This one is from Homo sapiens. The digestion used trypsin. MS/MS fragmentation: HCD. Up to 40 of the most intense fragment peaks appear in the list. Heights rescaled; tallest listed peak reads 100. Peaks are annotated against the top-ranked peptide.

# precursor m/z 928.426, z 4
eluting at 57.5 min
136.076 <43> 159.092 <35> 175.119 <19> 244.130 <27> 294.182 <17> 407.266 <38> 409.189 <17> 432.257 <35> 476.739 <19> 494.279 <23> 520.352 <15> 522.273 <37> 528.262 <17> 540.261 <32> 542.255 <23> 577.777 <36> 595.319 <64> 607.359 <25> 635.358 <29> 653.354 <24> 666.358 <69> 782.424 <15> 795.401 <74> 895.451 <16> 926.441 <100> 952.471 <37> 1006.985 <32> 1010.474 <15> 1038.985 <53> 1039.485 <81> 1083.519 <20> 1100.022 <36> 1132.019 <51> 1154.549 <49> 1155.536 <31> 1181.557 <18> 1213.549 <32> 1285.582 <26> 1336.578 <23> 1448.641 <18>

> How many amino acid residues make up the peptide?
32 residues.

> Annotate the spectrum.
imm. Y = 136.08 | imm. W = 159.09 | y1 = 175.12 | y4 = 432.26 | b9++ = 476.74 | b5 = 540.26 | b10++ = 542.26 | b11++ = 577.78 | y5 = 595.32 | b6 = 653.35 | y6 = 666.36 | y7 = 795.40 | b8 = 895.45 | y8 = 926.44 | b9 = 952.47 | y18-CH4SO++ = 1006.99 | y17++ = 1010.47 | y18++ = 1038.99 | y18++ M+1 = 1039.49 | b10 = 1083.52 | y19-CH4SO++ = 1100.02 | y19++ = 1132.02 | b11 = 1154.55 | y20-CH4SO++ = 1181.56 | y20++ = 1213.55 | b12 = 1285.58 | b23++ = 1336.58 | b13 = 1448.64

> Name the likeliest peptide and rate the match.
AMTHVINQGMAMYWGTSRWSSM[Oxidation]EIMEAYSVAR - firm